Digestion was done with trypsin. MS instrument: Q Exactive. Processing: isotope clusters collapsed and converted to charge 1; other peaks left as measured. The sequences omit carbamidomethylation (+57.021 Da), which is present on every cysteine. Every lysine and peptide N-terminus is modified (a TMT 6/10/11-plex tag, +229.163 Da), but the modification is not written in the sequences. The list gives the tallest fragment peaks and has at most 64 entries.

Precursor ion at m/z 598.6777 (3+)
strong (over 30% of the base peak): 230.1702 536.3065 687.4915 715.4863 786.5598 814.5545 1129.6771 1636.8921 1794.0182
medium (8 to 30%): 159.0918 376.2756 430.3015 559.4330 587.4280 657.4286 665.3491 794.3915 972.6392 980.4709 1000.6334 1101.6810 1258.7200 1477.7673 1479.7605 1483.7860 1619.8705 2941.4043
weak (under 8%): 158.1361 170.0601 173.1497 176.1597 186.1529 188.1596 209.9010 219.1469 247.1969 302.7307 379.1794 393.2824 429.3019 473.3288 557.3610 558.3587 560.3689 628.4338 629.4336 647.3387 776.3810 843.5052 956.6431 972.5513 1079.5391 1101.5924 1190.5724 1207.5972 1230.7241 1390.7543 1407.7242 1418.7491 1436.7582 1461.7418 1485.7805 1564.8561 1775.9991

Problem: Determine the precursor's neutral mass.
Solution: The neutral mass is 1793.011 Da, from (m/z − 1.00728) × 3.

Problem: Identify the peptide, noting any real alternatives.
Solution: KQVWEECK (confidence 99%)

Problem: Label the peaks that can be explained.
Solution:
1794.0182,prec+
715.4863,b2+
230.1702,cleaved tag
786.5598,a3+
814.5545,b3+
687.4915,a2+
1129.6771,b5+
536.3065,y2+
587.4280,b1+
794.3915,y4+
972.6392,a4+
980.4709,y5+
376.2756,y1+
665.3491,y3+
559.4330,a1+
1000.6334,b4+
1258.7200,b6+
1101.6810,a5+
159.0918,imm W
776.3810,y4-H2O+
1079.5391,y6+
1207.5972,y7+
1390.7543,a7+
1230.7241,a6+
647.3387,y3-H2O+
1418.7491,b7+
1190.5724,y7-NH3+

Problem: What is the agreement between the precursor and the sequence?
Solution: The computed m/z is 598.6778; the error is therefore -0.1 ppm.

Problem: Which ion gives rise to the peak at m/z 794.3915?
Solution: m/z 794.3915 is y4+: the last 4 residues (EECK), charge 1+.

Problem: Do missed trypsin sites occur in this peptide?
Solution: Missed cleavage count: 1; located after K1.

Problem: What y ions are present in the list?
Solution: y1, y2, y3, y4, y5, y6 and y7.